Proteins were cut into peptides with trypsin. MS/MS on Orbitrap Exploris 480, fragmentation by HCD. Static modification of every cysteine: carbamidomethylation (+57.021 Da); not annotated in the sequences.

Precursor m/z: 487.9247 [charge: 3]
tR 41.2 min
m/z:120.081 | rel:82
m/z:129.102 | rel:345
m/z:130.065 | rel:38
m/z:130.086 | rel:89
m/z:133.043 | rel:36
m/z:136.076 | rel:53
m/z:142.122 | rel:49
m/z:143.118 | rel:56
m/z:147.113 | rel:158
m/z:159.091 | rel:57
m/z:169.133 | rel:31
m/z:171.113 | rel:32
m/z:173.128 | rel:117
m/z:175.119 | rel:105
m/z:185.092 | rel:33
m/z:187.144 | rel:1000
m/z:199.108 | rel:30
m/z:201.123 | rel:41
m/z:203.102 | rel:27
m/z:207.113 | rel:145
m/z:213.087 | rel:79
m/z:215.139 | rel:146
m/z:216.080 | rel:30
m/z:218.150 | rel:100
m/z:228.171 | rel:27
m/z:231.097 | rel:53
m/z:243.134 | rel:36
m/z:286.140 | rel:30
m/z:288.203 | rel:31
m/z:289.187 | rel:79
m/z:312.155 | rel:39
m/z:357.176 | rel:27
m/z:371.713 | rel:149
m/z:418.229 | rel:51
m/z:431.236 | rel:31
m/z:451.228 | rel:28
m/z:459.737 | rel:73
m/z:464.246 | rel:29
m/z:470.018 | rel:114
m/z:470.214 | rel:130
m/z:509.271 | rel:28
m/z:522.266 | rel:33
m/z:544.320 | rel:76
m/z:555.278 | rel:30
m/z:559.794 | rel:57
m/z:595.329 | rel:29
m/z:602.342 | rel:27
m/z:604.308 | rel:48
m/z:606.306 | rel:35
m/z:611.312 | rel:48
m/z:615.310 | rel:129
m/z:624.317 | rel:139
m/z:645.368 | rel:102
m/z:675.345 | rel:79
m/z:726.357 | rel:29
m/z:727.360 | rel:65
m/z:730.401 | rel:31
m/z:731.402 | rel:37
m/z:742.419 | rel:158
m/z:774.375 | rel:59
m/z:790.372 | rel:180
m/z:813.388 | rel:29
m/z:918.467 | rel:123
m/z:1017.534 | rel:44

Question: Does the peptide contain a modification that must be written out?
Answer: No modification to report.

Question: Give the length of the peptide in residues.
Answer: Length: 13 residues.

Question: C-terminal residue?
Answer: Lysine (K).

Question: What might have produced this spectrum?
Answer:
* TIETVKDAWEAAK (very strong)

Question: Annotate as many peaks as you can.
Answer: 147.11 -> y1, 218.15 -> y2, 289.19 -> y3, 418.23 -> y4, 604.31 -> y5, 675.35 -> y6, 790.37 -> y7, 918.47 -> y8, 459.74 -> y8++, 1017.53 -> y9, 509.27 -> y9++, 559.79 -> y10++, 624.32 -> y11++, 215.14 -> b2, 129.10 -> y1-H2O, 130.09 -> y1-NH3, 201.12 -> y2-NH3, 451.23 -> y8-NH3++, 615.31 -> y11-H2O++, 187.14 -> a2, 203.10 -> internal ET-CO, 213.09 -> internal ET-H2O, 228.17 -> internal VK, 231.10 -> internal ET, 243.13 -> internal IE, 159.09 -> imm(W)

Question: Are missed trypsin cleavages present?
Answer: 1; cleavage was missed after K6.